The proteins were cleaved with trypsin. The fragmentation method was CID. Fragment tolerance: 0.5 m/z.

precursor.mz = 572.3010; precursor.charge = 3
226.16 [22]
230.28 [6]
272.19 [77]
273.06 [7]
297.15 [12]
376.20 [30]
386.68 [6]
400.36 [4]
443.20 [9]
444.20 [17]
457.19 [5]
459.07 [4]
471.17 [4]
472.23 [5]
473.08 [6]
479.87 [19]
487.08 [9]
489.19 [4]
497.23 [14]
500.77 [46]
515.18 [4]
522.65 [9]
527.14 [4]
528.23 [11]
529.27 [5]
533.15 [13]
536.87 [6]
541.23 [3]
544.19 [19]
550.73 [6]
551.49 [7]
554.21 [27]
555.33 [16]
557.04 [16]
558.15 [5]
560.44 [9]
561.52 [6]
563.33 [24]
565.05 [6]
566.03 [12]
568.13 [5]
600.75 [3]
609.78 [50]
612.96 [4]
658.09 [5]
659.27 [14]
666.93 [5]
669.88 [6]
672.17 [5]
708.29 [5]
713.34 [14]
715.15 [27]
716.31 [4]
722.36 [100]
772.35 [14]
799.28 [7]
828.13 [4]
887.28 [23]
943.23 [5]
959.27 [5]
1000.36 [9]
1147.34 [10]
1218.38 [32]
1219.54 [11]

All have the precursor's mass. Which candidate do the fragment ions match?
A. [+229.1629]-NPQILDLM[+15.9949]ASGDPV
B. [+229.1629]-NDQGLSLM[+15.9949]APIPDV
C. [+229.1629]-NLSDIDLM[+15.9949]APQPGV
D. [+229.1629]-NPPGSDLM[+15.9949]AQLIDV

C, namely [+229.1629]-NLSDIDLM[+15.9949]APQPGV. The number of matched b and y ions is 0 for A, 2 for B, 15 for C and 2 for D.

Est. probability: 99%
Peak annotations: b11²⁺ (722.36) | y3 (272.19) | b9²⁺ (609.78) | b7²⁺ (500.77) | b9 (1218.38) | y7 (715.15) | b6 (887.28) | b3 (544.19) | b6²⁺ (444.20) | b4 (659.27) | y5 (497.23) | b5 (772.35) | b11-H2O²⁺ (713.34) | b9 isotope (1219.54) | b8 (1147.34) | b7 (1000.36) | b13²⁺ (799.28) | b2 (457.19) | y9 (943.23) | y6 (568.13) | y7 isotope (716.31) | b3-NH3 (527.14) | y8 (828.13) | b9-H2O²⁺ (600.75)